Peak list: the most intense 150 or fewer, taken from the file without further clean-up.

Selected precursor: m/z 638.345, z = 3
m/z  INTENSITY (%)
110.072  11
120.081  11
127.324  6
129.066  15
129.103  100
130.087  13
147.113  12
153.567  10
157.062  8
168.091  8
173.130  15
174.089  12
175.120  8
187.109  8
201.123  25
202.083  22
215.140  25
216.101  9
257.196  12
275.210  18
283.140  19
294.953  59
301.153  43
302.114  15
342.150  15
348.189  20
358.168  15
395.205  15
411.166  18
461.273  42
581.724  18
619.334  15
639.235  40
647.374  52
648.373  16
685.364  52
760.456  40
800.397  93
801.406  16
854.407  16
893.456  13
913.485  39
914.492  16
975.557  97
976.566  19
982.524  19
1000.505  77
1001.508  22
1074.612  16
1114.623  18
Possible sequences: {"KKWDLEISLDSGHEKK": "90%"}
Mods: none
Formula: C85H137N23O27
Monoisotopic mass: 1912.0054 Da
Intensity explained: 41%
Protein match: High affinity immunoglobulin gamma Fc receptor I (FCGR1A, P12314)
Species: Homo sapiens
Measured neutral mass: 1912.013 Da
What each peak is: 147.11 = y1+ | 275.21 = y2+ | 685.36 = y6+ | 800.40 = y7+ | 913.49 = y8+ | 1000.51 = y9+ | 257.20 = b2+ | 129.10 = b2++ | 130.09 = y1-NH3+ | 982.52 = b8-H2O+ | 395.21 = int HEK | 411.17 = int SGHE | 110.07 = immonium H | 801.41 = y7+ M+1 | 914.49 = y8+ M+1 | 1001.51 = y9+ M+1

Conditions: The biological material was derived from Homo sapiens. Proteolysis: trypsin. For these spectra the fragmentation method was HCD.